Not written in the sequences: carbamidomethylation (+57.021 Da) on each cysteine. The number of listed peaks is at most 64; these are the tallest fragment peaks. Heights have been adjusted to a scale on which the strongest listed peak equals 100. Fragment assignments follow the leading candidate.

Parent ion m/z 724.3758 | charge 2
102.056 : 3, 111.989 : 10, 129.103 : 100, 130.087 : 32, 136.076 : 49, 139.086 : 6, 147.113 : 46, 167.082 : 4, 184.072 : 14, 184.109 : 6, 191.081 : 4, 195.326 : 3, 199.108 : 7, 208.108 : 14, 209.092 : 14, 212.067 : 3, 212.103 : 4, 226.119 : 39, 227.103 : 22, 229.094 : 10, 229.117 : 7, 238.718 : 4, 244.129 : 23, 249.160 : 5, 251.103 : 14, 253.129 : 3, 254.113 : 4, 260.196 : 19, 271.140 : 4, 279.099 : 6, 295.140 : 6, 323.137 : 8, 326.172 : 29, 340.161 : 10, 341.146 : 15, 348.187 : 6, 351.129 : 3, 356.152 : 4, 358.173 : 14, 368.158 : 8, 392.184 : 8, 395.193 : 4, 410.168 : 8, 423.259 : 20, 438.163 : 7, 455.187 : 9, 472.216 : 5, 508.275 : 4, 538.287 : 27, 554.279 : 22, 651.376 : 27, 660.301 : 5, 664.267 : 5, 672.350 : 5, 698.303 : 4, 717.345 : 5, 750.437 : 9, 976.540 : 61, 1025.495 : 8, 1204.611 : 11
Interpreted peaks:
* 147.113 = y1 +K
* 260.196 = y2 +L
* 423.259 = y3 +Y
* 538.287 = y4 +D
* 651.376 = y5 +I
* 750.437 = y6 +V
* 976.540 = y8 +PE
* 1204.611 = y10 +NN
* 244.129 = b2 +DK
* 358.173 = b3 +N
* 472.216 = b4 +N
* 698.303 = b6 +PE
* 1025.495 = b9 +VID
* 129.103 = y1-H2O
* 130.087 = y1-NH3
* 226.119 = b2-H2O
* 227.103 = b2-NH3
* 340.161 = b3-H2O
* 341.146 = b3-NH3
* 455.187 = b4-NH3
* 184.109 = int(NP-CO)
* 212.103 = int(NP)
* 229.094 = int(NN)
* 229.117 = int(EV)
* 251.103 = int(DY-CO)
* 279.099 = int(DY)
* 326.172 = int(PEV)
* 392.184 = int(IDY)
* 554.279 = int(PEVID)
* 717.345 = int(PEVIDY)
* 102.056 = immonium E
* 136.076 = immonium Y
Matches:
#1 DKNNPEVIDYLK: near certain
Elemental formula: C64H102N16O22
Precursor mass error: +1.1 ppm
Intensity explained: 80%
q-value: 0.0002
Protein: Protease 2 (ptrB, S5ZKZ4)

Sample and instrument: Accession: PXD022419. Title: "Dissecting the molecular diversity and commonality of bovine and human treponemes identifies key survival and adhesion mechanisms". Recorded for this sample: organism: Treponema pedis; material: cell pellet. Protease used: trypsin. MS used: Q Exactive.